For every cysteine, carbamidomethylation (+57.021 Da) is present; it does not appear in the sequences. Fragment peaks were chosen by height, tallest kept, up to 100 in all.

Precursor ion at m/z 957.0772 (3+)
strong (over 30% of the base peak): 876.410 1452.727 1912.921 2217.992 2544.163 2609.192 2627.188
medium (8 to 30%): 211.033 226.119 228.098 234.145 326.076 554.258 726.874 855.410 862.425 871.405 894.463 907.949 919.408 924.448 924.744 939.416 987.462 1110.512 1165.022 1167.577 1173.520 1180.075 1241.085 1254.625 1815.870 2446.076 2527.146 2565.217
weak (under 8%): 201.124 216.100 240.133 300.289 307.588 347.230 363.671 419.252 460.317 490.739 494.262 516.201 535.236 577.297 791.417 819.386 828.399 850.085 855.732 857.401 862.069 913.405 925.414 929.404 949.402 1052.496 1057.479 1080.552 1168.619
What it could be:
- S[Phospho]GTPTQDEMM[Oxidation]DKPTSSSVDTMSLLSK, probability 0.35
- S[Phospho]GTPTQDEM[Oxidation]MDKPTSSSVDTMSLLSK, probability 0.30
- SGT[Phospho]PTQDEM[Oxidation]MDKPTSSSVDTMSLLSK, probability 0.25
Positional isomers that this scan does not fully resolve.
Organism: Homo sapiens
Peak identities (top candidate): 201.12 [SL internal], 228.10 [b3-H3PO4+], 234.15 [y2+], 326.08 [b3+], 347.23 [y3+], 460.32 [y4+], 554.26 [b6-H3PO4+], 726.87 [y14++], 894.46 [y8+], 987.46 [y18++], 1080.55 [y10+], 1165.02 [y21-NH3++], 1167.58 [y11+], 1173.52 [y21++], 1254.63 [y12+], 1452.73 [y14+], 2217.99 [y20+], 2527.15 [y23-NH3+], 2544.16 [y23+], 2627.19 [y24-H2O+]

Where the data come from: The sample was taken from Homo sapiens. Protein cleavage by trypsin. The spectra were recorded on Q Exactive HF-X. Fragments with a clear isotope pattern were recalculated as singly charged ions.